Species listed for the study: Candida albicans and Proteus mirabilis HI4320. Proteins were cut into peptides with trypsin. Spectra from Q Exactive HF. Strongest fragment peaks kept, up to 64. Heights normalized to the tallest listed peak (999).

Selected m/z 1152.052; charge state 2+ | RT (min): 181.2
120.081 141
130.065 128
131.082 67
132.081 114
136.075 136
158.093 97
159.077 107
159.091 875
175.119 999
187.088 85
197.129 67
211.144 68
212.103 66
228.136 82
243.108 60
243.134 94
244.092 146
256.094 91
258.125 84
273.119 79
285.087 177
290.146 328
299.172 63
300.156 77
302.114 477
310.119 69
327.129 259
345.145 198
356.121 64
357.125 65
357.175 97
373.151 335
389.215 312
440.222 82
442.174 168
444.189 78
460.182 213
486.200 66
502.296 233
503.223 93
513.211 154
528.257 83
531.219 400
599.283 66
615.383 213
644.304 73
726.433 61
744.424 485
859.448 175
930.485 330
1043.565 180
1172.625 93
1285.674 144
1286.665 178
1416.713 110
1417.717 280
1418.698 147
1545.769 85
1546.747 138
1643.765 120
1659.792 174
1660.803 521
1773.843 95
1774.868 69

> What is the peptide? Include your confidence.
SAWDAINEMNQLADELLVDR
Probability correct: 99%
Close rivals: n/a

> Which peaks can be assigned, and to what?
131.082 -> a(2); 158.093 -> y(1)-NH3; 159.077 -> b(2); 159.091 -> immonium W; 175.119 -> y(1); 228.136 -> internal IN; 243.108 -> internal NQ; 243.134 -> internal EL; 244.092 -> internal NE; 258.125 -> internal AW; 273.119 -> y(2)-NH3; 290.146 -> y(2); 299.172 -> internal AIN; 300.156 -> internal DAI; 302.114 -> internal WD; 357.175 -> internal INE; 373.151 -> internal AWD; 389.215 -> y(3); 442.174 -> b(4)-H2O; 444.189 -> internal AWDA; 460.182 -> b(4); 502.296 -> y(4); 503.223 -> a(5); 513.211 -> b(5)-H2O; 531.219 -> b(5); 615.383 -> y(5); 644.304 -> b(6); 744.424 -> y(6); 859.448 -> y(7); 930.485 -> y(8); 1043.565 -> y(9); 1285.674 -> y(11); 1416.713 -> y(12); 1545.769 -> y(13); 1659.792 -> y(14)

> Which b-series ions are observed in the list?
b2, b4, b5 and b6.